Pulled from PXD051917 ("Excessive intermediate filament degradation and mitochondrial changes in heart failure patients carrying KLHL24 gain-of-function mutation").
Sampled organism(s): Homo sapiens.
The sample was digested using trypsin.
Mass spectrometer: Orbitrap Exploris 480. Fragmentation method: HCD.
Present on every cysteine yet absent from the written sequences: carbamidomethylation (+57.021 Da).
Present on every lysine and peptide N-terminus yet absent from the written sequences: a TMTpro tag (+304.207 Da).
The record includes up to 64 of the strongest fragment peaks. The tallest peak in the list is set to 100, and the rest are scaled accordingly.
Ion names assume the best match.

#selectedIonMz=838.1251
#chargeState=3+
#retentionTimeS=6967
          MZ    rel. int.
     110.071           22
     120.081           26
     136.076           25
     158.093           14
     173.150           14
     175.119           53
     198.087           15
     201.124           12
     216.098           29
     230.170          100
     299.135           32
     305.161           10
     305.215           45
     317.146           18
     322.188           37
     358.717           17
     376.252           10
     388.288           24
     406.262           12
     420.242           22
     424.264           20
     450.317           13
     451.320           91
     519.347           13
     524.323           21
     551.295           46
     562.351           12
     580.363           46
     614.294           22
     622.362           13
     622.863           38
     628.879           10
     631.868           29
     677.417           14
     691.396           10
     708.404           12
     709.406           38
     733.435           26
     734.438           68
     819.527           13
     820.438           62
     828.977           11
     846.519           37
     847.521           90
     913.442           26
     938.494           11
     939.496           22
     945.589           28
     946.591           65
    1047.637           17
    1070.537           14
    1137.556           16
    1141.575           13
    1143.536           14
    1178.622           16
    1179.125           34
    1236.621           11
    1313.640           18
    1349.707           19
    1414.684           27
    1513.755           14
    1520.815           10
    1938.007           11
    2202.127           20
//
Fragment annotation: y1 = 175.119 | y2 = 322.188 | y4 = 614.294 | y7 = 913.442 | y9 = 1143.536 | y11 = 1313.640 | y12 = 1414.684 | y13 = 1513.755 | b1 = 420.242 | b6(2+) = 628.879 | b10(2+) = 828.977 | y1-17 = 158.093 | y2-17 = 305.161 | y4-17(2+) = 299.135 | Imm-F = 120.081 | Imm-Y = 136.076 | cleaved tag = 305.215
What it could be:
1. DFKVTGLTEGLEYEFR (confidence 0.99)
Elemental formula: C103[13C]14H180N22[15N]4O34 | Precursor mass error: +1.1 ppm | Share of listed intensity explained: 24% | Bonds covered: 11 of 15 | Source protein: Titin (TTN, Q8WZ42) | Protein positions: 21161-21176 | Taxon: Homo sapiens | Order taken from the database: F2-K3, T8-E9, L11-E12, Y13-E14